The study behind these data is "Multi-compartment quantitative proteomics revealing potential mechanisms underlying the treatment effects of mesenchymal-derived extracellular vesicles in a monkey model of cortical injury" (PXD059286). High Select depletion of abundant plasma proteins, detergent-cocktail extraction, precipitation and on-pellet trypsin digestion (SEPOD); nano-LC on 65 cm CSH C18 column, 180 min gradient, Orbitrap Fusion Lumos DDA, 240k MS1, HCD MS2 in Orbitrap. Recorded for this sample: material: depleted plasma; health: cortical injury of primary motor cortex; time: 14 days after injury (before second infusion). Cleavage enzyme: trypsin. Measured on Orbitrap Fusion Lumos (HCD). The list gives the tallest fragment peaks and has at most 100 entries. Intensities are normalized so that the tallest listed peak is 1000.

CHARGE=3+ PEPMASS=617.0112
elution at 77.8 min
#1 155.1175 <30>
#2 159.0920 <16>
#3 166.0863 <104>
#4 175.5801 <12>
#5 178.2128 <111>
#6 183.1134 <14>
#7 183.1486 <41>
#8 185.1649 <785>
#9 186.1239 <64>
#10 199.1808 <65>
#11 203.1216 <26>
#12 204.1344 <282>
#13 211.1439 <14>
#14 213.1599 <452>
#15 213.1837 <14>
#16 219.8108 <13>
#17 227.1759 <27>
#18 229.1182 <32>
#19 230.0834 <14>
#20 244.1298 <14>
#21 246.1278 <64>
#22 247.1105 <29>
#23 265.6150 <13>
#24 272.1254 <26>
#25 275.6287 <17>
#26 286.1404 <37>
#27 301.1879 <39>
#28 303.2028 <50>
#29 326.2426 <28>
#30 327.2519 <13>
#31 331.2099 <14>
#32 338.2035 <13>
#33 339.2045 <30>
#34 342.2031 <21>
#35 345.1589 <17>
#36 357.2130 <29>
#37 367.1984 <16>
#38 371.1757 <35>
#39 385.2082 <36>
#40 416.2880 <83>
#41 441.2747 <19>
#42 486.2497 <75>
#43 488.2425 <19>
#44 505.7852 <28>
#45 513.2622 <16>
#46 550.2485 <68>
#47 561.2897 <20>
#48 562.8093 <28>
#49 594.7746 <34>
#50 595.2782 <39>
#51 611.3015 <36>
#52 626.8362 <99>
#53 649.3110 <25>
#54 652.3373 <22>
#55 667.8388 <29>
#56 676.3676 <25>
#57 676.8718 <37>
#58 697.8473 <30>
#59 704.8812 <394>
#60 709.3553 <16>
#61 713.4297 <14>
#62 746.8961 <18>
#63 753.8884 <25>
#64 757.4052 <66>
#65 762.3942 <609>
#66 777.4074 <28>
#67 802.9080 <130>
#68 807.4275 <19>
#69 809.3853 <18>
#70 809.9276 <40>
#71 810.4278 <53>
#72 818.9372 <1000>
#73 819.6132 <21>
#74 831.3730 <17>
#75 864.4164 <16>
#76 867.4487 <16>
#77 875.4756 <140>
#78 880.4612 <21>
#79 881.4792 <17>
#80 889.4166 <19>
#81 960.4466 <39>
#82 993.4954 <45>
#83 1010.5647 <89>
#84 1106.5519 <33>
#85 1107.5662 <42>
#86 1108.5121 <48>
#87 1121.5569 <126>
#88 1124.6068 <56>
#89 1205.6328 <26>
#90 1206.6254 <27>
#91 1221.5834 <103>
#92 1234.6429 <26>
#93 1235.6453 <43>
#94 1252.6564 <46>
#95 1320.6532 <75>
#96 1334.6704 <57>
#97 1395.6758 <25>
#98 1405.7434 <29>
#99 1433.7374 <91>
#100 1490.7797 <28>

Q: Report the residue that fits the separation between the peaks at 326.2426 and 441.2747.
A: The difference is 115.0321, which corresponds to aspartate (D), residue mass 115.0269.

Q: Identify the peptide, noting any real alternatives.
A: VLLDGVQNPRPEDLVGK
Confidence in the match: very strong, 99%
Other contenders: nothing close

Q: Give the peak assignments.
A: {"y2": 204.13, "y3": 303.20, "y4": 416.29, "y7": 757.41, "y9": 1010.56, "y9++": 505.79, "y10": 1124.61, "y10++": 562.81, "y11": 1252.66, "y11++": 626.84, "y12++": 676.37, "y13++": 704.88, "y14++": 762.39, "y15++": 818.94, "y16++": 875.48, "b2": 213.16, "b3": 326.24, "b4": 441.27, "b13": 1433.74, "y2-H2O": 186.12, "y11-NH3": 1235.65, "y14-NH3++": 753.89, "y15-H2O++": 809.93, "y15-NH3++": 810.43, "a2": 185.16, "a13": 1405.74, "int LL-CO": 199.18, "int LL": 227.18, "int LD": 229.12, "int DGV": 272.13, "int LDG": 286.14, "int LLD": 342.20, "int LDGV": 385.21, "int PEDLVG": 611.30, "y12++ M+1": 676.87}

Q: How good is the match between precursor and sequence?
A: Using the theoretical m/z of 617.0108, one obtains an error of +0.7 ppm.